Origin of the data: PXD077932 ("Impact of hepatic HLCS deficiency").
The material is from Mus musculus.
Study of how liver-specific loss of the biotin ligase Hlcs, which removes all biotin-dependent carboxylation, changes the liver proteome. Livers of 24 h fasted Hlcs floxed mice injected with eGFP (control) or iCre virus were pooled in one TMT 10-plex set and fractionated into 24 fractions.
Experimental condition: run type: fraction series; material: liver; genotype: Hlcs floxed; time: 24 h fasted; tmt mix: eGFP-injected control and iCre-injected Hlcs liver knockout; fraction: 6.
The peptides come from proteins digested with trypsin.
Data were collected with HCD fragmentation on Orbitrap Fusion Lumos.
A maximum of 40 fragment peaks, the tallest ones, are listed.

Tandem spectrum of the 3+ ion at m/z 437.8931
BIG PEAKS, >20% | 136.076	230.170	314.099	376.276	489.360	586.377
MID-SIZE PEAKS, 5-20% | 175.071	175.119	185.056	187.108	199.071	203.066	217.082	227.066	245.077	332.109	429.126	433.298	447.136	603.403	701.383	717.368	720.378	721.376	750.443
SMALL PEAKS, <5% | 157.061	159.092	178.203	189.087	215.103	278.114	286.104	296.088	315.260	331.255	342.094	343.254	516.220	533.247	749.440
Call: DSEDVYNLK[+229.1629]
ID confidence: very strong
Alternatives: -
Formula: C54[13C]4H91N12[15N]O21
Calculated monoisotopic mass: 1310.6557 Da
Precursor error: +1.3 ppm
Cleavages seen: 6 of 8
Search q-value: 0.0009
Protein: Carboxymethylenebutenolidase homolog (Cmbl, Q8R1G2)
Location: 160-168
Organism: Mus musculus
Fragment matches:
* 136.076 = imm(Y)
* 175.071 = a2
* 185.056 = b2-18
* 187.108 = DV-28 internal
* 189.087 = SE-28 internal
* 199.071 = SE-18 internal
* 203.066 = b2
* 215.103 = DV internal
* 217.082 = SE internal
* 227.066 = ED-18 internal
* 230.170 = whole tag
* 245.077 = ED internal
* 278.114 = YN internal
* 314.099 = b3-18
* 332.109 = b3
* 376.276 = y1
* 429.126 = b4-18
* 447.136 = b4
* 489.360 = y2
* 586.377 = y3-17
* 603.403 = y3
* 749.440 = y4-17